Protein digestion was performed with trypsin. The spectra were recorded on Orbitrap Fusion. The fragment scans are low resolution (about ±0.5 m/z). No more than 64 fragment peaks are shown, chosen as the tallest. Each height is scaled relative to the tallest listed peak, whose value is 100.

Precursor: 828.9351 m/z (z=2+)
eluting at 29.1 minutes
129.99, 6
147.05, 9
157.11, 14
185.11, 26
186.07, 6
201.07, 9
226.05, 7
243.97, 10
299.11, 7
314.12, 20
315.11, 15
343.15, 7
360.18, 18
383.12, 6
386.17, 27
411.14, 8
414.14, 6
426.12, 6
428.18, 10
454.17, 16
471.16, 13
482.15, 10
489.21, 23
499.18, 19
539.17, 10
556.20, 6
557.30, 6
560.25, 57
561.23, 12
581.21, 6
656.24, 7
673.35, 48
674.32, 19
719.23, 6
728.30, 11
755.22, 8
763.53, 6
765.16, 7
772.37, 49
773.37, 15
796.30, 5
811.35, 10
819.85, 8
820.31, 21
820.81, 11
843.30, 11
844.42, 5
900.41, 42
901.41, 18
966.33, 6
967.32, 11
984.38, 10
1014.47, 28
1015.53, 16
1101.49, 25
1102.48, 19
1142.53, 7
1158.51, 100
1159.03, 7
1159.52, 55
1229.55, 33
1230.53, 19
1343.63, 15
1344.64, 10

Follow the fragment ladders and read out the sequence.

With m/z 828.9351 and charge 2+, the precursor has a neutral mass of 1655.856 Da.

With water plus a proton (19.018) as the starting point, the y ladder from the C-terminus reads:
y1 147.05: +128.03 = K/Q
y3 360.18: +213.13 = a gap (could be G + R, or N + V, in either order)
y4 489.21: +129.03 = E
y5 560.25: +71.04 = A
y6 673.35: +113.10 = L/I
y7 772.37: +99.02 = V
y8 843.30: +70.93 = A
y9 900.41: +57.11 = G
y10 1014.47: +114.06 = N
y11 1101.49: +87.02 = S
y12 1158.51: +57.02 = G
y13 1229.55: +71.04 = A
y14 1343.63: +114.08 = N
Spacing between the final y ion and MH+: 313.23 = a gap (residues unknown)

b-ion series, N-terminus onward, starting at 1.007 (a proton):
b2 185.11: +184.10 = a gap (could be A + L/I, or P + S, in either order)
b3 314.12: +129.01 = E
b4 428.18: +114.06 = N
b5 499.18: +71.00 = A
b6 556.20: +57.02 = G
b? 984.38: +428.18 = a gap (residues unknown)

Partial sequence: {184.10}ENAGSNGAVLAE{213.13}(K/Q). L stands for leucine or isoleucine, which have the same mass.

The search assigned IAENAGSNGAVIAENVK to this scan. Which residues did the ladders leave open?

IA weighs 184.121, for the gap of 184.10.
NV weighs 213.111, for the gap of 213.13.
Calculated mass 1655.848 Da; observed 1655.856 Da.

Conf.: high, 99%
Fragment annotation: 147.05 y1 | 360.18 y3 | 489.21 y4 | 560.25 y5 | 673.35 y6 | 772.37 y7 | 843.30 y8 | 900.41 y9 | 1014.47 y10 | 1101.49 y11 | 1158.51 y12 | 1229.55 y13 | 1343.63 y14 | 185.11 b2 | 314.12 b3 | 428.18 b4 | 499.18 b5 | 556.20 b6 | 984.38 b11 | 129.99 y1-NH3 | 343.15 y3-NH3 | 656.24 y6-NH3 | 763.53 y16-H2O++ | 411.14 b4-NH3 | 482.15 b5-NH3 | 539.17 b6-NH3 | 796.30 b9-H2O | 966.33 b11-H2O | 967.32 b11-NH3 | 157.11 a2 | 471.16 a5 or y4-H2O | 819.85 parent-H2O++ | 820.81 parent-NH3++ | 561.23 y5 M+1 | 674.32 y6 M+1 | 773.37 y7 M+1 | 844.42 y8 M+1 | 901.41 y9 M+1 | 1015.53 y10 M+1 | 1102.48 y11 M+1 | 1230.53 y13 M+1 | 1344.64 y14 M+1